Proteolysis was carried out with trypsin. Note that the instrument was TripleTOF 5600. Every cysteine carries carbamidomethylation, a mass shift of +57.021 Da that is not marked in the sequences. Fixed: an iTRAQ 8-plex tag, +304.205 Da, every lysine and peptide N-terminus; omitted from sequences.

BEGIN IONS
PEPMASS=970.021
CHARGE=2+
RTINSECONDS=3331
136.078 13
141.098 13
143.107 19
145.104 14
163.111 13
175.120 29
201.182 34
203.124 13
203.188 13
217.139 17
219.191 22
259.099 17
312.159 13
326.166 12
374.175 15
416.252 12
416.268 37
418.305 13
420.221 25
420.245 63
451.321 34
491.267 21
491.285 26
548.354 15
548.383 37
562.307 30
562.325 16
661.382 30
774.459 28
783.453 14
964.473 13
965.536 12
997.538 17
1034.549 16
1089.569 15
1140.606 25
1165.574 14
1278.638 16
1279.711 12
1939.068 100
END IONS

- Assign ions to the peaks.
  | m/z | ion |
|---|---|
| 175.12 | y1 +R |
| 416.27 | y3 +QI |
| 1034.55 | y8 |
| 1165.57 | y9 +M |
| 1278.64 | y10 +I |
| 420.25 | b1 +D |
| 491.29 | b2 +A |
| 562.31 | b3 +A |
| 661.38 | b4 +V |
| 774.46 | b5 +I |
| 1939.07 | prec |
| 136.08 | Imm-Y |

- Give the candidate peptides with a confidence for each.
  DAAVIMINYIDQIR (0.99)

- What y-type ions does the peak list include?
  y1, y3, y8, y9 and y10.

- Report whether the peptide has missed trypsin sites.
  Zero.